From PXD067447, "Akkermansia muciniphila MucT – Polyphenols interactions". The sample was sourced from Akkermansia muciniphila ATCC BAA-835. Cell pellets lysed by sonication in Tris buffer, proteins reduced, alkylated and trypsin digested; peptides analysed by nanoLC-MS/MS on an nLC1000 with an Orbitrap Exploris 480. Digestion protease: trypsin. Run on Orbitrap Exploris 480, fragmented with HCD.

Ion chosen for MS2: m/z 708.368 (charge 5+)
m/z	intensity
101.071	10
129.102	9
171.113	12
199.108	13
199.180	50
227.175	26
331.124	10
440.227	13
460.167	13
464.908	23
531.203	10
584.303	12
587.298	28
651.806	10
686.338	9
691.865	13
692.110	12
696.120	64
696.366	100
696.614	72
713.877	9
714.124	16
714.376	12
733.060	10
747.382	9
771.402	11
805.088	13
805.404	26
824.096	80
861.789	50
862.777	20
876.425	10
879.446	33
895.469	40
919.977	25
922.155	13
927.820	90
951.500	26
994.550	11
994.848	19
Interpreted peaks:
mz,ion
584.303,y12++
464.908,y14+++
747.382,y15++
733.060,y21+++
771.402,y22+++
805.088,y23+++
824.096,y24+++
861.789,y25+++
895.469,y26+++
927.820,y27+++
951.500,y28+++
227.175,b2
686.338,b6
879.446,b25+++
199.180,a2
171.113,internal LG
199.108,internal PT
331.124,internal SDQ
460.167,internal SDQE
101.071,imm. Q
Sequence: LLSDQEAPTLGTDAYRLTVTPQGAHLASGGREGR
Estimated confidence: strong
Modifications: none
Monoisotopic mass: 3536.7972 Da
Intensity explained: 52%
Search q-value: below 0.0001
From protein: beta-N-acetylhexosaminidase (Amuc_2019, B2UP58)
Protein's organism: Akkermansia muciniphila
Order not fixed by the main ion series: S3-E6, A14-V19, P21-Q22, G23-H25, L26-R34